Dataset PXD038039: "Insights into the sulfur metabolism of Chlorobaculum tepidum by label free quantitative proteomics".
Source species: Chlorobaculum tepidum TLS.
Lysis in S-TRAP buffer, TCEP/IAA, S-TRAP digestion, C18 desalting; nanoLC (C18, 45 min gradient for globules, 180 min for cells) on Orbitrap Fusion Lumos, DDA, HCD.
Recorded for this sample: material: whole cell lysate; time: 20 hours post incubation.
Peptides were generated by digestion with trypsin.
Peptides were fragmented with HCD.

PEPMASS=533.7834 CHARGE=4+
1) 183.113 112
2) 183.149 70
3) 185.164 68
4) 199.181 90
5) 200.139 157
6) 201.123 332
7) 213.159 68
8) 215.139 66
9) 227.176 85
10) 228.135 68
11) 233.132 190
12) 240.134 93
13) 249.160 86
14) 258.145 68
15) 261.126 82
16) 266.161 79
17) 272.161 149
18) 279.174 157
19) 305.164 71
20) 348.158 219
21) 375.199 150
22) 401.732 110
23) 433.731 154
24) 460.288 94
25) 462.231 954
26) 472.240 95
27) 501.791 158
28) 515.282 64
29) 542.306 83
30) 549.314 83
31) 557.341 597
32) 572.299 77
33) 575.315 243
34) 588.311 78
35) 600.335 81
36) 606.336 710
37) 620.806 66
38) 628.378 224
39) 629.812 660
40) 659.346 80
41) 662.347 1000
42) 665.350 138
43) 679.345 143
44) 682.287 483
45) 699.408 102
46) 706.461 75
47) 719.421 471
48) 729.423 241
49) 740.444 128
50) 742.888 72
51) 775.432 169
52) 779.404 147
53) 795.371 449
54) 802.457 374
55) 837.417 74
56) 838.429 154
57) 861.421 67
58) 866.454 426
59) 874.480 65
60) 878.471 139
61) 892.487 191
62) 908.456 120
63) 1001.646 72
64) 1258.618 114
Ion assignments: 375.199 -> y3, 462.231 -> y4, 575.315 -> y5, 662.347 -> y6, 775.432 -> y7, 258.145 -> b2, 472.240 -> b4, 600.335 -> b5, 699.408 -> b6, 572.299 -> b10(2+), 1258.618 -> b11, 629.812 -> b11(2+), 679.345 -> b12(2+), 779.404 -> b14(2+), 240.134 -> b2-H2O, 620.806 -> b11-H2O(2+), 272.161 -> internal-ISA
What it could be:
1) KEDVKVSIEDDVISISAER: 0.99
Modifications: none
Calculated mass: 2131.1008 Da
Precursor mass error: +1.7 ppm
Share of listed intensity explained: 35%
Likely also present: SIM[Oxidation]IGLNFR [z=2] - 201.123 -> b2, 348.158 -> b3, 549.314 -> y4, 606.336 -> y5, 719.421 -> y6, 866.454 -> y7